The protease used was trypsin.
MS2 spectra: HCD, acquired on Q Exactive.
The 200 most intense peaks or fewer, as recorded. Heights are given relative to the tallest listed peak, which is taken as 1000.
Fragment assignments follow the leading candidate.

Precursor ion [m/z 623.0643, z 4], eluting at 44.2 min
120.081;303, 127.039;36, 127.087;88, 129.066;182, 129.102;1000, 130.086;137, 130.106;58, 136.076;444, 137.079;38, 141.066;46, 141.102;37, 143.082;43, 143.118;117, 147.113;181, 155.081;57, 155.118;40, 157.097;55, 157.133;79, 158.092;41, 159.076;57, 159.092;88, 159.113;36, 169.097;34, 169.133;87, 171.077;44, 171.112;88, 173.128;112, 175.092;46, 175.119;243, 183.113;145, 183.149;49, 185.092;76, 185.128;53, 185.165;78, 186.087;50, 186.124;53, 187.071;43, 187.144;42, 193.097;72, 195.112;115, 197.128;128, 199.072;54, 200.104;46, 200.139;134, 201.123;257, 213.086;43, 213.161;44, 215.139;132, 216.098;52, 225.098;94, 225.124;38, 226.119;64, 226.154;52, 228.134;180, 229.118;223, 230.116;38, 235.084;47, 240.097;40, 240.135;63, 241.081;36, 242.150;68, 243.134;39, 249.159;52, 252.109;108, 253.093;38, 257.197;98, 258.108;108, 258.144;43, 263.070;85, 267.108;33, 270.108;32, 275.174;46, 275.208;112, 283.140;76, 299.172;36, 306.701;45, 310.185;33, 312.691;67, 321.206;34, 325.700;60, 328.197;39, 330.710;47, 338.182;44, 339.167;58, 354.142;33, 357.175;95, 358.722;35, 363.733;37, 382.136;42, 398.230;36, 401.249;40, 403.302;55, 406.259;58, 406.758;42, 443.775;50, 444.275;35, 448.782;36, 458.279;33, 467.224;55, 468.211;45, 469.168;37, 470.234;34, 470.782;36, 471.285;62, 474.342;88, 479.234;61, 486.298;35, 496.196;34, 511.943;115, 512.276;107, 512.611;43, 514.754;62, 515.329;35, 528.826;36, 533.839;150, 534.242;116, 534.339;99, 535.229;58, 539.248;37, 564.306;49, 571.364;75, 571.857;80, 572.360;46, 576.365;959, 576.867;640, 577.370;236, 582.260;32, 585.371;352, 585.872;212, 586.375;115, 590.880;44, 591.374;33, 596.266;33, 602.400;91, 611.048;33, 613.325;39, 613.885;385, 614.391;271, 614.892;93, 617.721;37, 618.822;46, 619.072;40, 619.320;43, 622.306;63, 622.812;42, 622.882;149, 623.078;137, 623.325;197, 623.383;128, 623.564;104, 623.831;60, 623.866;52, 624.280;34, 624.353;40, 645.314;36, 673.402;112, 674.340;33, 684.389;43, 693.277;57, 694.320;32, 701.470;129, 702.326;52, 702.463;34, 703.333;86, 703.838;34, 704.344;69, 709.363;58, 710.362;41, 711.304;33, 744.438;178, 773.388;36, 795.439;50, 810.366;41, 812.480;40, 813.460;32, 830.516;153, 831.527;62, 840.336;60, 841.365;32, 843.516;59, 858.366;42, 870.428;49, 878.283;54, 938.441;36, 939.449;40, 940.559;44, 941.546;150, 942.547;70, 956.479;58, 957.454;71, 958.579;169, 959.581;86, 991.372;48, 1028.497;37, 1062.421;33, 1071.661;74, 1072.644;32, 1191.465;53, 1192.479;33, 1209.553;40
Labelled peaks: 120.08 (imm F); 129.07 (b2); 129.10 (y1-H2O); 130.09 (y1-NH3); 130.11 (y1-H2O isotope); 147.11 (y1); 200.14 (a3); 228.13 (b3); 257.20 (y2-H2O); 275.21 (y2); 299.17 (internal-VQA); 328.20 (internal-QAK); 338.18 (internal-ISH); 339.17 (b4-H2O); 354.14 (internal-SHE); 357.18 (b4); 382.14 (internal-HED); 403.30 (y3); 467.22 (internal-EISH); 469.17 (internal-SHED); 470.78 (y8-H2O^2); 474.34 (y4); 534.24 (b10-H2O^2); 571.86 (y10^2); 572.36 (y10^2 isotope); 585.37 (y5-NH3); 586.38 (y5-NH3 isotope); 602.40 (y5); 701.47 (y6); 830.52 (y7); 831.53 (y7 isotope); 938.44 (b9); 939.45 (b9 isotope); 940.56 (y8-H2O); 941.55 (y8-NH3); 942.55 (y8-NH3 isotope); 958.58 (y8); 959.58 (y8 isotope); 1071.66 (y9)
Putative peptide: GAVEISHEDFM[Oxidation]DAIQEVQAKKK (99%)
PTMs: oxidation on M11
Elemental formula: C107H173N29O37S
Theoretical neutral mass: 2488.2268 Da
Intensity explained: 27%
Measured neutral mass: 2488.228 Da
Order taken from the database: G1-A2, I5-D9, F10-D12